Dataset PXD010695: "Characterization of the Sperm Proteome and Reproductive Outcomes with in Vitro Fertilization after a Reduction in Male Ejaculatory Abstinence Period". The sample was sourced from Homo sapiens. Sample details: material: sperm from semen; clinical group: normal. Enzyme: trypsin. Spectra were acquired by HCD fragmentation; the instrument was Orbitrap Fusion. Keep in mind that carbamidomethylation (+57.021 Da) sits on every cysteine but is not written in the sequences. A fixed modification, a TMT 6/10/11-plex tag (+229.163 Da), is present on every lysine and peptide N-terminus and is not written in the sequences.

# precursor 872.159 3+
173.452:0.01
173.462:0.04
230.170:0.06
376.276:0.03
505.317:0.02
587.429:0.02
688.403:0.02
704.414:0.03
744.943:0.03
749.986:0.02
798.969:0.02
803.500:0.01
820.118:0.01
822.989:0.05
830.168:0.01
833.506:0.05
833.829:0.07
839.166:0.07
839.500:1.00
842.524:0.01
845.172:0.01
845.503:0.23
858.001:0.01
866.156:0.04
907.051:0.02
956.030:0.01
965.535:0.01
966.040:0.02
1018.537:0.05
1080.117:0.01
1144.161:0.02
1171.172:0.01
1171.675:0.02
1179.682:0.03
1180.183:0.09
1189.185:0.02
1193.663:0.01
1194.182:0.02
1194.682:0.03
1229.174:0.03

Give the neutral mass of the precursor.
2613.455 Da, i.e. (m/z − 1.00728) × 3.

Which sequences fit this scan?
1) KSES(+79.97)GVLKGQEAQEK - 90%
2) KS(+79.97)ESGVLKGQEAQEK - 5%
These differ only in where the modification sits.

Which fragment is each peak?
  230.170 tag ion
  376.276 y1
  505.317 y2
  587.429 b1
  688.403 y8²⁺
  704.414 y4
  744.943 y9²⁺
  749.986 b8-H3PO4²⁺
  798.969 b8²⁺
  803.500 b3
  822.989 y11²⁺
  839.500 precursor-H3PO4³⁺
  842.524 b10-H3PO4²⁺
  866.156 precursor-H2O³⁺
  907.051 b11-H3PO4²⁺
  956.030 b11²⁺
  965.535 y14-H3PO4²⁺
  966.040 y14-H3PO4²⁺ iso1
  1018.537 y7

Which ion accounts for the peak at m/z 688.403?
At m/z 688.403 the ion is y8²⁺, which denotes the last 8 residues (KGQEAQEK), charge 2+.

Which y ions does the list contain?
y1, y2, y4, y7, y8, y9 and y11.

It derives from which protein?
Testis-expressed basic protein 1 (TSBP1, Q5SRN2), residues 475 to 489.

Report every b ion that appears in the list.
b1, b3, b8 and b11.